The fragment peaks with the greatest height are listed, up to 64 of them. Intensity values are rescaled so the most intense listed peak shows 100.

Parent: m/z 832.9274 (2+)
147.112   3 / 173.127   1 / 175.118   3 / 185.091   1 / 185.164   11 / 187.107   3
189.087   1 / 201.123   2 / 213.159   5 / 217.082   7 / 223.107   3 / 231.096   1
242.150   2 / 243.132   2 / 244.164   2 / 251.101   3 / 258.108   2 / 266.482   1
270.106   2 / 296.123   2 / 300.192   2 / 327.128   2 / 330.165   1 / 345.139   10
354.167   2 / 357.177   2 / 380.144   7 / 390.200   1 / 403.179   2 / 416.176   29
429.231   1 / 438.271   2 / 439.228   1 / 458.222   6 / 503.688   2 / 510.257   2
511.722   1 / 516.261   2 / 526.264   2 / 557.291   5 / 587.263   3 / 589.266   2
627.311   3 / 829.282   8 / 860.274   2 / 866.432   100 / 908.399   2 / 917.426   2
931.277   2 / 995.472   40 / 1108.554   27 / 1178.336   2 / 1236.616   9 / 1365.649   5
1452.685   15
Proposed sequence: LVSEQLEPAATSTYR
Conf.: near certain
Other possibilities: none in contention
Molecular formula: C72H117N19O26
Theoretical neutral mass: 1663.8417 Da
Precursor mass error: -0.9 ppm
Bonds covered: 10 of 14
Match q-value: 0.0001
Source protein: Plakophilin-3 (PKP3, Q9Y446)
Position in protein: 197-211
Species: Homo sapiens
Measured neutral mass: 1663.840 Da
Cleavage: one end was not made by the enzyme
Peak annotations:
866.432  y8
995.472  y9
1108.554  y10
1452.685  y13
185.164  a2
345.139  internal SEQ
1236.616  y11
217.082  internal SE
458.222  internal SEQL
213.159  b2
557.291  b5
1365.649  y12
187.107  internal VS
627.311  y5
175.118  y1
300.192  b3
243.132  internal LE
242.150  internal QL
526.264  y4
258.108  internal EQ
327.128  internal SEQ-H2O
189.087  internal TS
439.228  y3
429.231  b4

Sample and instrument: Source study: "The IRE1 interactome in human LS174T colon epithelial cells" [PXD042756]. The sample derives from Homo sapiens. The sample: strain: LS174T; material: colon epithelial cell line. The protease here was trypsin. Spectrometer: Q Exactive. The software merged each recognised isotope cluster into one peak at charge 1.